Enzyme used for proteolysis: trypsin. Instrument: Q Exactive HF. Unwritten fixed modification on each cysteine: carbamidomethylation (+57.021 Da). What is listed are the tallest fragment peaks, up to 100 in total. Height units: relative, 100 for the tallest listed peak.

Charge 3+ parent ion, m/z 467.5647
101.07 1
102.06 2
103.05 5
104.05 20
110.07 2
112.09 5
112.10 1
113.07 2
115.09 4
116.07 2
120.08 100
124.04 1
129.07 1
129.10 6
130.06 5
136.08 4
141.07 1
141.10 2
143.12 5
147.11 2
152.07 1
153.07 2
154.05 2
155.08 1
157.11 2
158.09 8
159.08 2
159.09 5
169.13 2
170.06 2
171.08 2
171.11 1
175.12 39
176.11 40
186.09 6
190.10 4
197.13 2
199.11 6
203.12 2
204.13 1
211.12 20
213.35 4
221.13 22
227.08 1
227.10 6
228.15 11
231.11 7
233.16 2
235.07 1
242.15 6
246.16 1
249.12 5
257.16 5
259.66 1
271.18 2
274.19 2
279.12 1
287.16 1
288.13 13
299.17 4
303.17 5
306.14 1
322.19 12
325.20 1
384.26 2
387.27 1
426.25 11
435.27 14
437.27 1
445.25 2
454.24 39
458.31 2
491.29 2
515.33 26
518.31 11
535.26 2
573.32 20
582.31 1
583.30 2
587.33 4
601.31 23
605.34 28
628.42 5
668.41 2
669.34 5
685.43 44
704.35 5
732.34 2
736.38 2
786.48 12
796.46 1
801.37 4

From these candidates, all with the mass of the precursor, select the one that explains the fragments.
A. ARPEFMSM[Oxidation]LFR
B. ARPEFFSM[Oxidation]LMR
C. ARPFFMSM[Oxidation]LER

ARPEFMSM[Oxidation]LFR, choice A. Match counts for b and y ions: 10 for A, 5 for B and 3 for C.

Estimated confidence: secure, 99%
Labelled peaks:
mz,ion
102.06,E immonium
104.05,M immonium
112.09,R-NH3 immonium
120.08,F immonium
157.11,y1-H2O
158.09,y1-NH3
175.12,y1
199.11,PE-CO internal
211.12,b2-NH3
227.10,PE internal
228.15,b2
235.07,SM[Oxidation] internal
279.12,FM internal
322.19,y2
325.20,b3
426.25,a4
435.27,y3
454.24,b4
518.31,y4-CH4SO
573.32,a5
582.31,y4
583.30,b5-H2O
601.31,b5
605.34,y5-CH4SO
669.34,y5
704.35,a6
732.34,b6
736.38,y6-CH4SO
801.37,b7-H2O